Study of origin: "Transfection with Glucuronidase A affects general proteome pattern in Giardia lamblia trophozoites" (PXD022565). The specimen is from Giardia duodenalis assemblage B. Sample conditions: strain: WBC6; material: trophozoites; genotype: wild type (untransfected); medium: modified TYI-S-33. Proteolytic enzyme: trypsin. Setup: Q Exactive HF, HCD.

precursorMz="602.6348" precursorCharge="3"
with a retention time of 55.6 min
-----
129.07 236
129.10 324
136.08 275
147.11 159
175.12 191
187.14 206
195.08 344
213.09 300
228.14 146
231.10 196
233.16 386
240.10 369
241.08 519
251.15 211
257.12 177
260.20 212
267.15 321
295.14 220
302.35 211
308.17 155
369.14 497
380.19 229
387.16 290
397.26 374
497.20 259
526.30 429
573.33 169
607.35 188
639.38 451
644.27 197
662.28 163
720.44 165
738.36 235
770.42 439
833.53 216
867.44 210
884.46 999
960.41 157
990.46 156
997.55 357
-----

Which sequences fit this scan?
EEQQFFINMIEHLK (99%)

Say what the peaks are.
147.11 (y1), 260.20 (y2), 397.26 (y3), 526.30 (y4), 639.38 (y5), 770.42 (y6), 884.46 (y7), 997.55 (y8), 662.28 (b5), 129.10 (y1-H2O), 867.44 (y7-NH3), 241.08 (b2-H2O), 369.14 (b3-H2O), 497.20 (b4-H2O), 644.27 (b5-H2O), 231.10 (a2), 228.14 (internal IN), 251.15 (internal HL), 257.12 (internal QQ), 267.15 (internal FF-CO), 295.14 (internal FF), 380.19 (internal IEH)

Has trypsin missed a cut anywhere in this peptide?
The peptide contains none.

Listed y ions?
y1, y2, y3, y4, y5, y6, y7 and y8.

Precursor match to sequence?
The calculated m/z is 602.6345, so the error is +0.4 ppm.